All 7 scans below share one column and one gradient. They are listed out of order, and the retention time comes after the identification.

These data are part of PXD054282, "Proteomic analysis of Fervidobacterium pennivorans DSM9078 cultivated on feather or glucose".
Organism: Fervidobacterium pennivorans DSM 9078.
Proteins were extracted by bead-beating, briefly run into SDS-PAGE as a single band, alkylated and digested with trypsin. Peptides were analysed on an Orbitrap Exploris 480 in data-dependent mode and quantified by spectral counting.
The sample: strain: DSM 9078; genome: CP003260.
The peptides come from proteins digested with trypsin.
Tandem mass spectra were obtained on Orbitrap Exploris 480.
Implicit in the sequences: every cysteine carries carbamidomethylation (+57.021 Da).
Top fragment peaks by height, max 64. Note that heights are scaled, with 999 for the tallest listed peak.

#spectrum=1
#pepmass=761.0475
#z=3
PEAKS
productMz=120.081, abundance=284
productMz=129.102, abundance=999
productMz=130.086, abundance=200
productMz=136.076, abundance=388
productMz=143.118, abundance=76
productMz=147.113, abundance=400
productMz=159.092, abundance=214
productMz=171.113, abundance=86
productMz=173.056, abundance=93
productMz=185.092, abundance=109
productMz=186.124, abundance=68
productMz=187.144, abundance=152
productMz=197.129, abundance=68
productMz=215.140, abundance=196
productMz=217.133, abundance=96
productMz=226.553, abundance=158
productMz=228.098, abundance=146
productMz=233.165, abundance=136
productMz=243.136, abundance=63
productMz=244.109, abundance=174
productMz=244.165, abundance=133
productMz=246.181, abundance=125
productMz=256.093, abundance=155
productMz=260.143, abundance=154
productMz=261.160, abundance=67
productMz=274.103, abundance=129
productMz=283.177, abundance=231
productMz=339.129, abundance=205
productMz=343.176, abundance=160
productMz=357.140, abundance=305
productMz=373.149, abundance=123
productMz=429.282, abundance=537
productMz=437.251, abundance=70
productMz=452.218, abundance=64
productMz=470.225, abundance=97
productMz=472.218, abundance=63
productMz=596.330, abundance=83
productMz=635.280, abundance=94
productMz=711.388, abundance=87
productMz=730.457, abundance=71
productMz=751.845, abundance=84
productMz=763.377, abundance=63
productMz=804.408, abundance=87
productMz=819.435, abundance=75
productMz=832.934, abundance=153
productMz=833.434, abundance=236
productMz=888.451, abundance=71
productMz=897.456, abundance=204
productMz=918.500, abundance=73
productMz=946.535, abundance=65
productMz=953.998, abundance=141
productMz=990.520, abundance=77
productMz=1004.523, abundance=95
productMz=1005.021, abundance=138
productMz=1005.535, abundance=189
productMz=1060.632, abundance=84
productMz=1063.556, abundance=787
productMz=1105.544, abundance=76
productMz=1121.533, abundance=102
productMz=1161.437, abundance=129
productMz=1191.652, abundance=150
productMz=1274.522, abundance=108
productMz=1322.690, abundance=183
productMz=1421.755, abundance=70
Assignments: 147.113 (y1); 429.282 (y4); 819.435 (y7); 1063.556 (y9); 1191.652 (y10); 596.330 (y10(2+)); 1322.690 (y11); 1421.755 (y12); 711.388 (y12(2+)); 832.934 (y14(2+)); 897.456 (y15(2+)); 953.998 (y16(2+)); 1004.523 (y17(2+)); 173.056 (b2); 274.103 (b3); 129.102 (y1-H2O); 130.086 (y1-NH3); 888.451 (y15-H2O(2+)); 256.093 (b3-H2O); 357.140 (b4-H2O); 470.225 (b5-H2O); 186.124 (int GK); 187.144 (int TL-CO); 197.129 (int TL-H2O); 215.140 (int TL); 243.136 (int LE); 244.109 (int GW); 260.143 (int MK); 283.177 (int PGK); 343.176 (int GWV); 373.149 (int EGW); 472.218 (int EGWV); 635.280 (int PFNFE); 120.081 (imm(F)); 159.092 (imm(W)); 833.434 (y14(2+) iso1); 1005.021 (y17(2+) iso1)
Match: DGTTLEGWVMKPFNFEPGKK
Assignment confidence: 99%
Alternatives: none
Eluted at 85.3 min

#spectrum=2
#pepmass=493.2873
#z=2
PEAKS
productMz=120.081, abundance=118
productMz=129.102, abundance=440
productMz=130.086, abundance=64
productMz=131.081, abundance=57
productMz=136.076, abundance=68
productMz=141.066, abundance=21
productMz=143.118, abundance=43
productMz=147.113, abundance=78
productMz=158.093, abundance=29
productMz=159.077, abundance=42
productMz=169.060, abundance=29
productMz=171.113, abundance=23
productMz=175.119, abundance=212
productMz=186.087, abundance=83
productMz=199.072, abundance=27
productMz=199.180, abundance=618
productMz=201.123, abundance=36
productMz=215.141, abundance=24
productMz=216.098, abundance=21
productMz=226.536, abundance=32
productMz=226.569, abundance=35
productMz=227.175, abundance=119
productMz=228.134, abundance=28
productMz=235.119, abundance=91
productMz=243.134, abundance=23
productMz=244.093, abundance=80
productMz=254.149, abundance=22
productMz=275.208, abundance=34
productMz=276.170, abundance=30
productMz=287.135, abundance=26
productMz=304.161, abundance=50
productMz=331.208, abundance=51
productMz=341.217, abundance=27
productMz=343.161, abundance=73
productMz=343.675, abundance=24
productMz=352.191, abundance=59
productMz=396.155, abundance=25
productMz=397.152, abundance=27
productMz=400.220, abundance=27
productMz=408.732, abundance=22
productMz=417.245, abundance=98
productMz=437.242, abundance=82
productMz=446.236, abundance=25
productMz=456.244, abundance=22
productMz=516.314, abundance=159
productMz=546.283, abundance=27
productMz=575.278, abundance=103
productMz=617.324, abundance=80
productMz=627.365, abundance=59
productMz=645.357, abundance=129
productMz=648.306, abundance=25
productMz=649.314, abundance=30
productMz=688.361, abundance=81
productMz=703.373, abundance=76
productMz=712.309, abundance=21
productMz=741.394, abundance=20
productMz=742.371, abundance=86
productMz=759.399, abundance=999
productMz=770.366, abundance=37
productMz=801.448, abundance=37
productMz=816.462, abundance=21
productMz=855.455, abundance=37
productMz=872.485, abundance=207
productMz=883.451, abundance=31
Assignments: 175.119 (y1); 304.161 (y2); 417.245 (y3); 516.314 (y4); 645.357 (y5); 759.399 (y6); 872.485 (y7); 227.175 (b2); 341.217 (b3); 158.093 (y1-NH3); 287.135 (y2-NH3); 400.220 (y3-NH3); 741.394 (y6-H2O); 742.371 (y6-NH3); 855.455 (y7-NH3); 199.180 (a2); 215.141 (int IE-CO); 216.098 (int NE-CO); 228.134 (int IN); 243.134 (int IE); 244.093 (int NE); 343.161 (int NEV); 456.244 (int INEV)
Match: IINEVIER
Assignment confidence: 99%
Alternatives: none
Eluted at 38.4 min

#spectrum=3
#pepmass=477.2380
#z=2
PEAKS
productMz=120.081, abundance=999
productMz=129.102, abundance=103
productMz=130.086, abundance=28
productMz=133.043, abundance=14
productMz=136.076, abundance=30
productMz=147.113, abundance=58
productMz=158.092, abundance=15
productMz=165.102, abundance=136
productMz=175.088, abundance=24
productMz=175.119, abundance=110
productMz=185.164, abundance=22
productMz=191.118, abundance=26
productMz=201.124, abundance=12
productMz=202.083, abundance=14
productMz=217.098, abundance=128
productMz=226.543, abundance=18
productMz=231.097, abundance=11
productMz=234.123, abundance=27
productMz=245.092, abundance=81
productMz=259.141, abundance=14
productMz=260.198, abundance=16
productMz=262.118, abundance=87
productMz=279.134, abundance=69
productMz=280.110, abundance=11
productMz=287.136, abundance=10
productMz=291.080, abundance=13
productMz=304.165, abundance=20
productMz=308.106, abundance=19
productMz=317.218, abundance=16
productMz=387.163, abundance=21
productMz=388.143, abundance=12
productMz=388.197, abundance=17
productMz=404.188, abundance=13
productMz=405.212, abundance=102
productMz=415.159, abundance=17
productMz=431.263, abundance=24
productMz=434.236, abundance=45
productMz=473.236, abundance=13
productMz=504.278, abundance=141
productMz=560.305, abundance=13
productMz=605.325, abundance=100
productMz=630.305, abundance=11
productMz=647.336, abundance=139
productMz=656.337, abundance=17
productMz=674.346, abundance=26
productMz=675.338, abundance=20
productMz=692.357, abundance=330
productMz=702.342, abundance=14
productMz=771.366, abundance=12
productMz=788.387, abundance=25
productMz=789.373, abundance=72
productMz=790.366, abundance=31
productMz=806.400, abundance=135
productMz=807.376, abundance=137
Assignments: 175.119 (y1); 304.165 (y2); 405.212 (y3); 504.278 (y4); 605.325 (y5); 692.357 (y6); 806.400 (y7); 262.118 (b2); 158.092 (y1-NH3); 287.136 (y2-NH3); 674.346 (y6-H2O); 788.387 (y7-H2O); 789.373 (y7-NH3); 245.092 (b2-NH3); 234.123 (a2); 201.124 (int TV); 202.083 (int NS); 231.097 (int TE); 120.081 (imm(F))
Match: FNSTVTER
Assignment confidence: 99%
Alternatives: none
Probable co-eluting peptide: FCSENGIK, charge 2, m/z 477.72; its peaks: 147.113 (y1); 260.198 (y2); 308.106 (b2); 317.218 (y3); 431.263 (y4); 560.305 (y5); 647.336 (y6)
Eluted at 20.4 min

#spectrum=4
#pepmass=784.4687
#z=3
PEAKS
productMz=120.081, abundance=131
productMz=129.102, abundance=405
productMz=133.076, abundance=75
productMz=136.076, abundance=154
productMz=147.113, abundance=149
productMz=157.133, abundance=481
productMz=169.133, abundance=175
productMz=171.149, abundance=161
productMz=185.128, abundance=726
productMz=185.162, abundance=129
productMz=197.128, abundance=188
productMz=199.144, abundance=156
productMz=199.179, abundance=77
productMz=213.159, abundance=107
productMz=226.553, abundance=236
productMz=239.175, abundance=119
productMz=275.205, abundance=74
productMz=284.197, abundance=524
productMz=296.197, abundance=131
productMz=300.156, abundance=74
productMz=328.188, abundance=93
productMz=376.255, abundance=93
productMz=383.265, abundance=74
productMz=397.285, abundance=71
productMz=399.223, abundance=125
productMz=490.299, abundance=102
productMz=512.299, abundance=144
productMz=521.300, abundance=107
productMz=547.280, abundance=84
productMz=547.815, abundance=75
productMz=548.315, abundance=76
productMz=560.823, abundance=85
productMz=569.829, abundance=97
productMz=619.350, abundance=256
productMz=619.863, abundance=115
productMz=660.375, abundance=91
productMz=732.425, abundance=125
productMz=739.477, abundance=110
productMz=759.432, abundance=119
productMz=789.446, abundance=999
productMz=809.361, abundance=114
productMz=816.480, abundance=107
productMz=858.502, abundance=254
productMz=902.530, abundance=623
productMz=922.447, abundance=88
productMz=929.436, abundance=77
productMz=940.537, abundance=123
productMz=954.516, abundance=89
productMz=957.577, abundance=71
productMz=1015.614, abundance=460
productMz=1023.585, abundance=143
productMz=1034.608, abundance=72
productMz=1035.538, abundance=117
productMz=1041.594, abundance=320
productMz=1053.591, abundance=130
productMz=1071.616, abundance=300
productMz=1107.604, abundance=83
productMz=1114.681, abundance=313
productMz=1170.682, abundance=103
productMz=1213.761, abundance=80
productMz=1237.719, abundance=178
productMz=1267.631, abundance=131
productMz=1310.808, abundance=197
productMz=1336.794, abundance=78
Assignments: 147.113 (y1); 275.205 (y2); 376.255 (y3); 490.299 (y4); 619.350 (y5); 732.425 (y6); 789.446 (y7); 902.530 (y8); 1015.614 (y9); 1114.681 (y10); 1213.761 (y11); 1310.808 (y12); 1034.608 (y19(2+)); 185.128 (b2); 284.197 (b3); 397.285 (b4); 739.477 (b7); 940.537 (b9); 1041.594 (b10); 521.300 (b10(2+)); 569.829 (b11(2+)); 1237.719 (b12); 1336.794 (b13); 129.102 (y1-H2O); 1023.585 (b10-H2O); 560.823 (b11-H2O(2+)); 660.375 (b13-NH3(2+)); 157.133 (a2); 169.133 (int PV-CO); 197.128 (int PV); 213.159 (int LV); 296.197 (int PVV); 300.156 (int GIE); 383.265 (int VLLG)
Match: ALVLDKVSNTPVVLLGIENTKK
Assignment confidence: 99%
Alternatives: none
Probable co-eluting peptide: VVEAVNVVVIGVSER, charge 2, m/z 784.95; its peaks: 199.144 (b2); 328.188 (b3); 399.223 (b4); 547.280 (y5); 759.432 (y7); 858.502 (y8); 957.577 (y9); 1071.616 (y10); 1170.682 (y11)
Eluted at 76.2 min

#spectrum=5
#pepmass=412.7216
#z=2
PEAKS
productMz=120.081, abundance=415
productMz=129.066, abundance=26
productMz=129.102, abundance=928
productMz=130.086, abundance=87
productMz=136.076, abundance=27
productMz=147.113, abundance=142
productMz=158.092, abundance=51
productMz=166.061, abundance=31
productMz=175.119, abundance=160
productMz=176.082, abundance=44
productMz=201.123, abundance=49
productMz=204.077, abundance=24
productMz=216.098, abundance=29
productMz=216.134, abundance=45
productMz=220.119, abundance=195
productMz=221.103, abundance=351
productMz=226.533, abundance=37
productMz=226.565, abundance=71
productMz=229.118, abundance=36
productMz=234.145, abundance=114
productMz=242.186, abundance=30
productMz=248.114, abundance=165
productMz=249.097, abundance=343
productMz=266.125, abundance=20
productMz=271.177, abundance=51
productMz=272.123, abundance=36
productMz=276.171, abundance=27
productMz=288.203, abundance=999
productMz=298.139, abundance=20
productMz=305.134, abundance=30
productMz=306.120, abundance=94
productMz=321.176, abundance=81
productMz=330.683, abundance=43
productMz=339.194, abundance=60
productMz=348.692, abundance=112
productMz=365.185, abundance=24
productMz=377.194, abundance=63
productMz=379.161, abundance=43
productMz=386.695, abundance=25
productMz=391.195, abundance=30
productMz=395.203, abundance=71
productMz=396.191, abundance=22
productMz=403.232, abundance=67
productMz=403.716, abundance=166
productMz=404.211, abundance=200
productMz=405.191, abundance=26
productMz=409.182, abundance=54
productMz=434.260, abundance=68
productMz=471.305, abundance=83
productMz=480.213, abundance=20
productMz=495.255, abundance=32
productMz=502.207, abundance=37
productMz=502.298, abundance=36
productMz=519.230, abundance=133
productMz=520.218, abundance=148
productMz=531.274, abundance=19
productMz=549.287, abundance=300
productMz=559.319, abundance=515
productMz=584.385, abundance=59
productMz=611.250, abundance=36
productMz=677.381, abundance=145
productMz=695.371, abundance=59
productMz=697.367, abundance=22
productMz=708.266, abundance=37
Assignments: 175.119 (y1); 288.203 (y2); 403.232 (y3); 502.298 (y4); 559.319 (y5); 348.692 (y6(2+)); 266.125 (b2); 158.092 (y1-NH3); 271.177 (y2-NH3); 248.114 (b2-H2O); 249.097 (b2-NH3); 305.134 (b3-H2O); 306.120 (b3-NH3); 405.191 (b4-NH3); 519.230 (b5-H2O); 520.218 (b5-NH3); 403.716 (precursor-H2O(2+)); 404.211 (precursor-NH3(2+)); 201.123 (int DL-CO); 229.118 (int DL); 272.123 (int GVD); 409.182 (int HGVD)
Match: QHGVDLR
Assignment confidence: 99%
Alternatives: none
Eluted at 16.6 min

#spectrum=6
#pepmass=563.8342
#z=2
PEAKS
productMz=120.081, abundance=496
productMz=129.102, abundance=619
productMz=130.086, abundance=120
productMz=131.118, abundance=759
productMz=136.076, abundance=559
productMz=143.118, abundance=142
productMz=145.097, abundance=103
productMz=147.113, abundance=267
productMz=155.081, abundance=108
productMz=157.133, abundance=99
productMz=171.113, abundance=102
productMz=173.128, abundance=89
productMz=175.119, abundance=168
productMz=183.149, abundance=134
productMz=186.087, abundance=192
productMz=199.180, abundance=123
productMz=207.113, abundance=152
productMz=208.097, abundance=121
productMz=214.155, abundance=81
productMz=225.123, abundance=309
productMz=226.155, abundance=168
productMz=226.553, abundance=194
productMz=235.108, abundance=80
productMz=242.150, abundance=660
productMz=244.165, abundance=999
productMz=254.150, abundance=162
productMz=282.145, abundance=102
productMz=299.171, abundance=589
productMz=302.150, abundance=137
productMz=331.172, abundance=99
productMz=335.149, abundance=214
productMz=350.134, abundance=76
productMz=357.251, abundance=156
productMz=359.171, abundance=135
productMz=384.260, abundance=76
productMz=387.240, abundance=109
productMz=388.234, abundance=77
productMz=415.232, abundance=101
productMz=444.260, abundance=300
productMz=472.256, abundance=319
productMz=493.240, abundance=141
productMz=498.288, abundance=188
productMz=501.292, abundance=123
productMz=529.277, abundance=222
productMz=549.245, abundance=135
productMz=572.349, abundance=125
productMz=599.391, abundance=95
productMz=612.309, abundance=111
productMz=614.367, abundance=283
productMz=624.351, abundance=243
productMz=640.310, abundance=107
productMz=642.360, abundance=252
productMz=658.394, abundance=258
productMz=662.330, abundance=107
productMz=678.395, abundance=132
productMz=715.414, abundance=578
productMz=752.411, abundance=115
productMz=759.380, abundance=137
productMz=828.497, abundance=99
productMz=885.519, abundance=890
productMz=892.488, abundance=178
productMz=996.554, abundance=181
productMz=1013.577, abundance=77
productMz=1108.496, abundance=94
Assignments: 147.113 (y1); 244.165 (y2); 357.251 (y3); 658.394 (y6); 715.414 (y7); 828.497 (y8); 885.519 (y9); 1013.577 (y10); 242.150 (b2); 299.171 (b3); 129.102 (y1-H2O); 130.086 (y1-NH3); 226.155 (y2-H2O); 996.554 (y10-NH3); 225.123 (b2-NH3); 282.145 (b3-NH3); 752.411 (b8-H2O); 214.155 (a2); 143.118 (int GI-CO); 155.081 (int GP); 171.113 (int GI); 186.087 (int QG); 302.150 (int PGF); 359.171 (int GPGF); 415.232 (int PGFI); 120.081 (imm(F))
Match: IQGIGPGFIPK
Assignment confidence: 99%
Alternatives: none
Eluted at 64.2 min

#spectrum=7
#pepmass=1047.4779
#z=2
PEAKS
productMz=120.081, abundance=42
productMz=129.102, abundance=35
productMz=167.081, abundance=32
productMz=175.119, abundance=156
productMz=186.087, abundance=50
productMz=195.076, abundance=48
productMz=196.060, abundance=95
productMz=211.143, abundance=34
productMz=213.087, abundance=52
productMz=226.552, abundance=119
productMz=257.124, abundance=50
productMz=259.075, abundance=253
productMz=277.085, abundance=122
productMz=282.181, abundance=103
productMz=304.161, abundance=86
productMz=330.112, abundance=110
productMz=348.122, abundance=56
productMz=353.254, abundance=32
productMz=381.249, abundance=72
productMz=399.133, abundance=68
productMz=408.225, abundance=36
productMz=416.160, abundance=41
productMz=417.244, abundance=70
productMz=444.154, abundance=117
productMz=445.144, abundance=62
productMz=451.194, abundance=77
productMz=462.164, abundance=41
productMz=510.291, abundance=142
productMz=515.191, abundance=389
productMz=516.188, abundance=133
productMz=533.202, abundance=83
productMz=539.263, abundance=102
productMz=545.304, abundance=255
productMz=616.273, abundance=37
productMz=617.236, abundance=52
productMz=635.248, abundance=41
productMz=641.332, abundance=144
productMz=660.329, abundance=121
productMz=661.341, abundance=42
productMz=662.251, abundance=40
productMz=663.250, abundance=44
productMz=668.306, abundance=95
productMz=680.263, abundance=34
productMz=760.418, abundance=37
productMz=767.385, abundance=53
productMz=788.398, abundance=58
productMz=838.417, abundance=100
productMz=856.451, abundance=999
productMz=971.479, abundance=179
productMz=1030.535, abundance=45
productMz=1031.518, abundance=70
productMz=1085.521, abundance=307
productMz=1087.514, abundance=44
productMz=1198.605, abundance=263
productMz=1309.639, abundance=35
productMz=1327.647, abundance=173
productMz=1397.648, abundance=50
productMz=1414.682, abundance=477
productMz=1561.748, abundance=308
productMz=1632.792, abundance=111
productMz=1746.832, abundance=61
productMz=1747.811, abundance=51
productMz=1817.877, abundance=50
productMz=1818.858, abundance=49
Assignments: 175.119 (y1); 304.161 (y2); 417.244 (y3); 545.304 (y4); 660.329 (y5); 856.451 (y7); 971.479 (y8); 1085.521 (y9); 1198.605 (y10); 1327.647 (y11); 1414.682 (y12); 1561.748 (y13); 1632.792 (y14); 1746.832 (y15); 1817.877 (y16); 277.085 (b2); 348.122 (b3); 462.164 (b4); 533.202 (b5); 1309.639 (y11-H2O); 1397.648 (y12-NH3); 213.087 (b2-CH4SO); 259.075 (b2-H2O); 330.112 (b3-H2O); 444.154 (b4-H2O); 515.191 (b5-H2O); 616.273 (b6-CH4SO); 663.250 (b6-NH3); 186.087 (int AN); 257.124 (int ANA); 120.081 (imm(F))
Match: EM[Oxidation]ANAFSELNDPVDQLER
Assignment confidence: 99%
Alternatives: none
Eluted at 78.3 min